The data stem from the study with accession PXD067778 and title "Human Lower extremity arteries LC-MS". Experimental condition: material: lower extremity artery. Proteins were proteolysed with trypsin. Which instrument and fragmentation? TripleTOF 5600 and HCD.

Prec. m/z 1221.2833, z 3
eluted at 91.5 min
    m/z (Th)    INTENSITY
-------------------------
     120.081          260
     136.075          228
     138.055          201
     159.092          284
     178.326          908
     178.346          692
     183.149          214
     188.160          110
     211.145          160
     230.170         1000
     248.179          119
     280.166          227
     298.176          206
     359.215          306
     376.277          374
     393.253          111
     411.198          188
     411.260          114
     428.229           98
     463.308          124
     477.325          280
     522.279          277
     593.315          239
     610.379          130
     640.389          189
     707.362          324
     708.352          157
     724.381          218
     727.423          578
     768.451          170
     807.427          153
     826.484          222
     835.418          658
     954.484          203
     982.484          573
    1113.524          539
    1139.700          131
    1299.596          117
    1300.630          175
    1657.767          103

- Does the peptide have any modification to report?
  Yes. To report: a TMT 6/10/11-plex tag on the N-terminus and a TMT 6/10/11-plex tag on K27.

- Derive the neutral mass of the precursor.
  3660.828 Da = 3 × (m/z − 1.00728).

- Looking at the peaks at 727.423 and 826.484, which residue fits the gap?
  The interval measures 99.061 and matches valine (V), residue mass 99.068.

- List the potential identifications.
  (+229.16)-EYANQFMWEYSTNYGQAPLSLLVSYTK(+229.16)
Match confidence: 0.99

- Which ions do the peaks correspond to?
  120.08 immonium F, 136.08 immonium Y, 159.09 immonium W, 183.15 int PL-28, 211.15 int PL, 230.17 intact tag, 280.17 int PLS-18, 298.18 int PLS, 359.22 b1, 376.28 y1, 411.26 int PLSL, 477.33 y2, 522.28 b2, 593.32 b3, 640.39 y3, 707.36 b4, 727.42 y4, 807.43 a5, 826.48 y5, 835.42 b5, 982.48 b6, 1113.52 b7, 1139.70 y8, 1299.60 b8